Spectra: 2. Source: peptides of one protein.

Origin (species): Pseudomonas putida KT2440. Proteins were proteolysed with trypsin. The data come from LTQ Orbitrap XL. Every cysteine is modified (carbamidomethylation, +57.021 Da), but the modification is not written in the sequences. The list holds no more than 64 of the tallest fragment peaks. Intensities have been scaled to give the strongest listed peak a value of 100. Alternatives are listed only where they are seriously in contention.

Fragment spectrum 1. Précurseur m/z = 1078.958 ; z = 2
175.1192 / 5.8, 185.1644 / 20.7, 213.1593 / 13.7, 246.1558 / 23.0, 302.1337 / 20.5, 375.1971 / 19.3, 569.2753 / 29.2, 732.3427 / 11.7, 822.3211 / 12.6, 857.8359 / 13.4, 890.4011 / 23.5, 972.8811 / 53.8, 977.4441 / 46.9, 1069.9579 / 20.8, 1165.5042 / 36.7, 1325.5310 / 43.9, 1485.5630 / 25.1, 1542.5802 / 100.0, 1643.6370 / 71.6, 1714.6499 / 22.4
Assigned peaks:
| m/z | ion |
|---|---|
| 1542.5802 | y(14) |
| 1643.6370 | y(15) |
| 972.8811 | y(18)^2 |
| 977.4441 | y(9) |
| 1325.5310 | y(12) |
| 1165.5042 | y(11) |
| 569.2753 | y(5) |
| 1485.5630 | y(13) |
| 890.4011 | y(8) |
| 246.1558 | y(2) |
| 1714.6499 | y(16) |
| 1069.9579 | p-H2O^2 |
| 185.1644 | a(2) |
| 302.1337 | internal TEA |
| 375.1971 | y(3) |
| 213.1593 | b(2) |
| 857.8359 | y(16)^2 |
| 822.3211 | y(15)^2 |
| 732.3427 | y(6) |
| 175.1192 | y(1) |
Leading candidate: LVTEATGCCGMSGTYGHEAR
Estimated confidence: 99%
Not ruled out: none

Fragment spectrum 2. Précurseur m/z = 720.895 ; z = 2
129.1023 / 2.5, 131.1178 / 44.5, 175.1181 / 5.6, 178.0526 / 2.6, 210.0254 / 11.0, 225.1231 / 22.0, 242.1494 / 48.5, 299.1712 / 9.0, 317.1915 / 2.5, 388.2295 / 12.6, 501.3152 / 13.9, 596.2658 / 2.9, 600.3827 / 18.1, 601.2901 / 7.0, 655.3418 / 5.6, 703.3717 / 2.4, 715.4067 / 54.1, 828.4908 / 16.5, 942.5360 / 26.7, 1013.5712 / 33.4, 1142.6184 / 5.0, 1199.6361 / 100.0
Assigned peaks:
| m/z | ion |
|---|---|
| 1199.6361 | y(12) |
| 715.4067 | y(7) |
| 242.1494 | b(2) |
| 1013.5712 | y(10) |
| 942.5360 | y(9) |
| 225.1231 | b(2)-NH3 |
| 600.3827 | y(6) |
| 828.4908 | y(8) |
| 501.3152 | y(5) |
| 388.2295 | y(4) |
| 299.1712 | b(3) |
| 175.1181 | y(1) |
| 655.3418 | y(13)-H2O^2 |
| 1142.6184 | y(11) |
| 596.2658 | b(6)-NH3 |
| 317.1915 | y(3) |
Leading candidate: LQGEANIDVLAAAR
Estimated confidence: 99%
Not ruled out: none

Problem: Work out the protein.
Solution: D-2-hydroxyglutarate dehydrogenase (ydiJ, Q88EH0).

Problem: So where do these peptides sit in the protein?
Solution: LQGEANIDVLAAAR (615-628), LVTEATGCCGMSGTYGHEAR (932-951).

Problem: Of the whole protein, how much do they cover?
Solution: 34 of 1006 residues (3%).